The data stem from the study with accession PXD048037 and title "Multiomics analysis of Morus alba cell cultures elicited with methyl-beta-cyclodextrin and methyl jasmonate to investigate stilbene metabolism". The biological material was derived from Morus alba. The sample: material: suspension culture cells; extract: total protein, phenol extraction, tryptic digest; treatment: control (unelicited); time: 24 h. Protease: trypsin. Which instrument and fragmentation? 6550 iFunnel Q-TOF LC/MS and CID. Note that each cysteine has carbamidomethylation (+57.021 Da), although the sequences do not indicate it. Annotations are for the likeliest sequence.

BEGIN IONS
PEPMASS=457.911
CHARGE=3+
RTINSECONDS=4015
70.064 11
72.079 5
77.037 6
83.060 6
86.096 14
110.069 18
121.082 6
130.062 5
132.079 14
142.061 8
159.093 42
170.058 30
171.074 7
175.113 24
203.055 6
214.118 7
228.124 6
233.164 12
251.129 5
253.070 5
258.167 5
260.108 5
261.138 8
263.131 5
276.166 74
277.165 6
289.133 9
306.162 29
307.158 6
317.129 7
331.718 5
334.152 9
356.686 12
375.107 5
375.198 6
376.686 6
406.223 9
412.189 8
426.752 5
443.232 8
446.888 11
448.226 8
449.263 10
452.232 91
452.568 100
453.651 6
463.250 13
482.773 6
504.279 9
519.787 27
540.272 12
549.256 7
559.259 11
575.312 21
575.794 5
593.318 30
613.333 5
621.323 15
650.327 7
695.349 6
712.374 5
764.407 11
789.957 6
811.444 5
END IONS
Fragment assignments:
  72.079 V immonium
  86.096 L/I immonium
  110.069 H immonium
  159.093 W immonium
  214.118 int NV
  276.166 y2
  306.162 a2
  334.152 b2
  356.686 y6++
  406.223 y7++
  452.232 precursor-NH3+++
  452.568 precursor-NH3+++ M+1
  463.250 y8++
  504.279 y4
  519.787 y9++
  540.272 b9-NH3++
  575.312 y5
  593.318 y10++
  695.349 y6-NH3
  712.374 y6
  811.444 y7
Best hit: WFLNVHAIDTR - 0.99
PTMs: none | Molecular formula: C64H94N18O16 | Monoisotopic mass: 1370.7095 Da | Share of listed intensity explained: 60% | Bonds covered: 8 of 10 | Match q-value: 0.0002 | Measured neutral mass: 1370.711 Da | Residues the ladder does not order: I8-D9, T10-R11